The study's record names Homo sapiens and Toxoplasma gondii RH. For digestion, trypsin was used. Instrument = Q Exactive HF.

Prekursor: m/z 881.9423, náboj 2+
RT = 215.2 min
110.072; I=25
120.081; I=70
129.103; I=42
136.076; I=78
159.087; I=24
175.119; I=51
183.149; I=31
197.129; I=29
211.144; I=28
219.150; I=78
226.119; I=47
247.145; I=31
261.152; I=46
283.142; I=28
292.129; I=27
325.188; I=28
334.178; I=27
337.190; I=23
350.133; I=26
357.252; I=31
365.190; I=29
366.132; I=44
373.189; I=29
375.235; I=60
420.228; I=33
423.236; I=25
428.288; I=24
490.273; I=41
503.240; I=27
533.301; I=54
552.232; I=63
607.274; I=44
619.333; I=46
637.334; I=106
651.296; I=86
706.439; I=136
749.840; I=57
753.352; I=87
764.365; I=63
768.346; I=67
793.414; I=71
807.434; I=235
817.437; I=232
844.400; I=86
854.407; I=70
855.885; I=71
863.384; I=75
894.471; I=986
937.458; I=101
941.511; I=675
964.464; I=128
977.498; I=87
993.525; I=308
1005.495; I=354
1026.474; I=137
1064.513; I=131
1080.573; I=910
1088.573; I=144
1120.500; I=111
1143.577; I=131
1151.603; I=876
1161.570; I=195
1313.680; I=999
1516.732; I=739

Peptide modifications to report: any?
Nope.

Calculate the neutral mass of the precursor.
1761.870 Da, found by subtracting 1.00728 from the m/z and multiplying the difference by 2.

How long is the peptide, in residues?
16 residues.

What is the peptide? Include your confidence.
FVSDYASVSGLFDVTR 0.99

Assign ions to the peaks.
imm. F = 120.08 | imm. Y = 136.08 | y1 = 175.12 | a2 = 219.15 | b2 = 247.15 | b3 = 334.18 | int(DYA) = 350.13 | int(SDY) = 366.13 | y3 = 375.24 | y5 = 637.33 | y7 = 807.43 | y8 = 894.47 | y9 = 993.53 | y10 = 1080.57 | y11 = 1151.60 | y14 = 1516.73

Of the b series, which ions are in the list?
b2 and b3.

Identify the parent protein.
protein disulfide-isomerase (BN1205_035910, A0A0F7UTV2, Toxoplasma gondii), residues 1360 to 1375 (other genes whose proteins hold it: 1).

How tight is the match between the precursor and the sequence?
Calculated m/z: 881.9360; error: +7.2 ppm.

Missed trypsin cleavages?
No missed cleavages.